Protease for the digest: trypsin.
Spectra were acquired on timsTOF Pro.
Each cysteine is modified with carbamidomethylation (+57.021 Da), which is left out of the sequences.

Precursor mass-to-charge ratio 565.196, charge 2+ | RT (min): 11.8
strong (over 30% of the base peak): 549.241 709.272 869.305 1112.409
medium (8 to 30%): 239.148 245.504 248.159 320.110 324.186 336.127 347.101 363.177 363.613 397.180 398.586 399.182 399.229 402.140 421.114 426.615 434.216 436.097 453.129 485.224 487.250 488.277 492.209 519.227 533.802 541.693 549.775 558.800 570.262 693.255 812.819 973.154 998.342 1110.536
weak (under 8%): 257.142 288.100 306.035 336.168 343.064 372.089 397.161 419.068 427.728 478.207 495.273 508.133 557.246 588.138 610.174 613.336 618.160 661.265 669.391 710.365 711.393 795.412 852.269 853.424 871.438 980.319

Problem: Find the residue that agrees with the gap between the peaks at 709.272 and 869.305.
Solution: The two peaks differ by 160.033; this matches cysteine (C) with carbamidomethylation, residue mass 160.031.

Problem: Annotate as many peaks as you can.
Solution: {"y3": 363.177, "y4": 434.216, "y5": 549.241, "y6": 709.272, "y7": 869.305, "y8": 998.342, "b3": 421.114, "y7-17": 852.269, "y8-18": 980.319, "CDA internal": 347.101}

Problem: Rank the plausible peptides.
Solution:
#1 MECCDAMGR | 0.99

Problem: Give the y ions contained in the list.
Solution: y3, y4, y5, y6, y7 and y8.

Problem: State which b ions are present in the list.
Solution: b3.

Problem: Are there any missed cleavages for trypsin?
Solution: No missed cleavages.

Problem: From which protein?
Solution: Beta-microseminoprotein-like (LOC109046356, A0A9Q9UX87, Cyprinus carpio), residues 78 to 86.